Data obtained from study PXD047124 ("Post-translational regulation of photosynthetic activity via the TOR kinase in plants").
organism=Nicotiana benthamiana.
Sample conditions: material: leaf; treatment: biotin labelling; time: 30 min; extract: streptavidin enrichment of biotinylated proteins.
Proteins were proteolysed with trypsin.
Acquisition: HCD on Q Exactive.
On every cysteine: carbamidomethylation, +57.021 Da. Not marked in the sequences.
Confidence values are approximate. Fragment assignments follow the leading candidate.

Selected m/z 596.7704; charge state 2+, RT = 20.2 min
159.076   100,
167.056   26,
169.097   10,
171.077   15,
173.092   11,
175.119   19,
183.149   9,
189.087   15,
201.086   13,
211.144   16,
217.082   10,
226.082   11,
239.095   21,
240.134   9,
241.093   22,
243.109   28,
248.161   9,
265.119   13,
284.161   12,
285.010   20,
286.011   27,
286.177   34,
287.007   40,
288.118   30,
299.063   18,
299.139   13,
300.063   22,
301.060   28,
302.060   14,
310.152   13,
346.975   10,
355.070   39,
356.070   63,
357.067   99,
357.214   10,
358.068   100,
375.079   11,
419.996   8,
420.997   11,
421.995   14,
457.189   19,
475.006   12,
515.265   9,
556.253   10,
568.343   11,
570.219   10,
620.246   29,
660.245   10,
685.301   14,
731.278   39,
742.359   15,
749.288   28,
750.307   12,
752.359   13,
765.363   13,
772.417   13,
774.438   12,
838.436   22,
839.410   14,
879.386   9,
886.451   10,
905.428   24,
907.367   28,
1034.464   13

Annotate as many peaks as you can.
286.177 is y3 +PLG | 357.214 is y4 +A | 742.359 is y7 +M(ox)TH | 905.428 is y8 +Y | 1034.464 is y9 +E | 159.076 is b2 +SA | 288.118 is b3 +E | 907.367 is b8

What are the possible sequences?
SAEYM(ox)THAPLG - 0.95

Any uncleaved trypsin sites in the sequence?
There are none.

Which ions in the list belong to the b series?
b2, b3 and b8.

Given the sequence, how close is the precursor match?
Referenced to the computed m/z of 596.7688, the error is +2.7 ppm.